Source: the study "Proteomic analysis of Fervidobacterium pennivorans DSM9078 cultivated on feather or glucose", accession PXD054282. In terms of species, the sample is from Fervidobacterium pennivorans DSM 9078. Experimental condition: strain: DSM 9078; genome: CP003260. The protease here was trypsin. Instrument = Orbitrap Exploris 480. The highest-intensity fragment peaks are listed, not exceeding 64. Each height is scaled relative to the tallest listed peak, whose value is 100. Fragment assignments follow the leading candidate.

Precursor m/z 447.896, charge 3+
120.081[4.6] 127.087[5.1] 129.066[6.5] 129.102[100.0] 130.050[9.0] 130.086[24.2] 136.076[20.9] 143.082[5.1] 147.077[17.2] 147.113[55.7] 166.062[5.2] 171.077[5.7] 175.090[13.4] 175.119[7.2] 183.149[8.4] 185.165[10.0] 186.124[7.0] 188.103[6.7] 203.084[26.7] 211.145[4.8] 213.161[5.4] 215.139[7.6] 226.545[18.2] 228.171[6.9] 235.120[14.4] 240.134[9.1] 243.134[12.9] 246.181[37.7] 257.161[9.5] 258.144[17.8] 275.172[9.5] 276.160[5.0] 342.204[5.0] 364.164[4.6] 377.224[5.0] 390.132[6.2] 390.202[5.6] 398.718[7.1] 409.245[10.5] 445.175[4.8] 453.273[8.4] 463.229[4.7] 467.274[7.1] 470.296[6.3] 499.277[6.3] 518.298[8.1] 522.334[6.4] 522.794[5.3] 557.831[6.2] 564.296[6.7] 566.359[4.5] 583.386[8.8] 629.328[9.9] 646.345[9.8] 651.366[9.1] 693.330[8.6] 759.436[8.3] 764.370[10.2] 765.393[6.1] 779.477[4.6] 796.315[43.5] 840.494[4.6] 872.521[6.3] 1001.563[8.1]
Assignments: {"147.113": "y1 +K", "246.181": "y2 +V", "409.245": "y3 +Y", "522.334": "y4 +L", "651.366": "y5 +E", "779.477": "y6 +K", "499.277": "y8++ +AM[Oxidation]", "129.102": "y1-H2O", "130.086": "y1-NH3", "467.274": "y8-CH4SO++", "188.103": "a2", "136.076": "imm Y"}
Proposed peptides:
1. NTEAM[Oxidation]KELYVK (high)
Modified residues: oxidation on M5
Theoretical neutral mass: 1340.6646 Da
From protein: Uncharacterized protein involved in exopolysaccharide biosynthesis (Ferpe_0101, H9U9S0)
Probably co-isolated: KVIEIIQKDQK/3 at m/z 447.94, with b2 228.171, y2 275.172, b4 470.296, b5 583.386, y6 759.436, y7 872.521, y8 1001.563